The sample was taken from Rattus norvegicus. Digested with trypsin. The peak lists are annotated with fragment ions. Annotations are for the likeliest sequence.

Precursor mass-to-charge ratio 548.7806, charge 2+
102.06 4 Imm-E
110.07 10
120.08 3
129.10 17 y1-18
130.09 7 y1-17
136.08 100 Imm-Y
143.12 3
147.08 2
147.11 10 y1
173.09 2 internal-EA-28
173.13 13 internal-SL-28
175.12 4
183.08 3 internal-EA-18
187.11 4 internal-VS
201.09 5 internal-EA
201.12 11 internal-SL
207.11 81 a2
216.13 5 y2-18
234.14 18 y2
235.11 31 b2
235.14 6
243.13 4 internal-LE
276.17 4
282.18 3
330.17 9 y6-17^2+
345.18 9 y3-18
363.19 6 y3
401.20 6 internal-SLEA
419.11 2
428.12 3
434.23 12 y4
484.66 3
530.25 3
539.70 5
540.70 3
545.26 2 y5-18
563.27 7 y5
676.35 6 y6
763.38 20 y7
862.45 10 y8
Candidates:
1. AYVSLEAESK | very high, 99%
Mods: none
Calculated monoisotopic mass: 1095.5448 Da
Precursor error: +1.7 ppm
Matched intensity: 88%
Cleavages seen: 8 of 9
Protein's organism: Rattus norvegicus
Specificity: one end was not made by the enzyme